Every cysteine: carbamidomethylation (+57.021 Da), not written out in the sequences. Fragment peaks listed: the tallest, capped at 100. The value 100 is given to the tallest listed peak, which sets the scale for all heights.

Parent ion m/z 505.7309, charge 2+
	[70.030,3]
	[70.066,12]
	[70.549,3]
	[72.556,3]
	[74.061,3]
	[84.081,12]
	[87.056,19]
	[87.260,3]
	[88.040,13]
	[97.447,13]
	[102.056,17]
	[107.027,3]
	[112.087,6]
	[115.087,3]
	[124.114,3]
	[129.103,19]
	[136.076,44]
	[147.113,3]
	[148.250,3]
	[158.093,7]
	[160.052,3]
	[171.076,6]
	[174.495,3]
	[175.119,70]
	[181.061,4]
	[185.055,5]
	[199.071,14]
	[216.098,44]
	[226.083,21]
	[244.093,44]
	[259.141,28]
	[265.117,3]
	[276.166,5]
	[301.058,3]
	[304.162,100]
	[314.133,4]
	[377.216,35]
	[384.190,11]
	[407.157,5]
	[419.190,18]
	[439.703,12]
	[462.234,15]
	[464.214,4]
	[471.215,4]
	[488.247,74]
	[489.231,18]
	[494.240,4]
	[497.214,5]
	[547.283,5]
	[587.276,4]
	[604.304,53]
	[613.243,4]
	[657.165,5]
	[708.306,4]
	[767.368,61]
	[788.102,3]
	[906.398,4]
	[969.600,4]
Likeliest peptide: NEYGKDER [99%]
Chemical formula: C41H63N13O17
Protein match: BDNF/NT-3 growth factors receptor (Ntrk2, P15209)
Position in protein: 365-372
Species: Mus musculus
Observed mass: 1009.447 Da
Order not shown by the fragments: N1-E2
Fragment matches: imm. K-NH3 = 84.081, a1 = 87.056, imm. D = 88.040, imm. E = 102.056, imm. R-NH3 = 112.087, imm. Y = 136.076, y1-NH3 = 158.093, y1 = 175.119, a2 = 216.098, b2-H2O = 226.083, b2 = 244.093, y2 = 304.162, y6(2+) = 384.190, b3 = 407.157, y3 = 419.190, y7-H2O(2+) = 439.703, internal YGKD = 464.214, precursor-NH3(2+) = 497.214, y4 = 547.283, y5-NH3 = 587.276, y5 = 604.304, y6 = 767.368

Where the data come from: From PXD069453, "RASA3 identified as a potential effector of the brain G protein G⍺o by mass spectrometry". Derived from Mus musculus. The protein sample was treated with trypsin for digestion. Mass spectrometer Q Exactive Plus, fragmentation HCD.